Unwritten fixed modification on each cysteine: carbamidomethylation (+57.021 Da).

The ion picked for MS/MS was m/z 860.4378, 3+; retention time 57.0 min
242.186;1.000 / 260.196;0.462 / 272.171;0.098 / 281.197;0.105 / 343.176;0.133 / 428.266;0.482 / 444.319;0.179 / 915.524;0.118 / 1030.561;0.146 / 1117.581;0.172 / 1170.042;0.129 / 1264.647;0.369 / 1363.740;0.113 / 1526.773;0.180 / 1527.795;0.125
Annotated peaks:
- 242.19: b2
- 260.20: y2
- 428.27: b3
- 444.32: y4
- 915.52: y8
- 1030.56: y9
- 1117.58: y10
- 1264.65: y11
- 1363.74: y12
- 1526.77: y13
Peptide matches:
* LKWSNSAHEYVFSDAERDALLK [90%]
Modified residues: none
Chemical formula: C116H175N31O36
Share of listed intensity explained: 85%
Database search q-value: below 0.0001
From protein: DNA gyrase subunit B (gyrB, A0AAJ5VBE1)
Protein positions: 585-606
Order not fixed by the main ion series: L1-K2, S4-E9, A15-D18, A19-L20, L21-K22

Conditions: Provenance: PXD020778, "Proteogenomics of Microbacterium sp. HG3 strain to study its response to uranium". The sample was taken from Microbacterium sp. Experimental condition: strain: HG3. The digestion used trypsin. Which instrument? Q Exactive HF.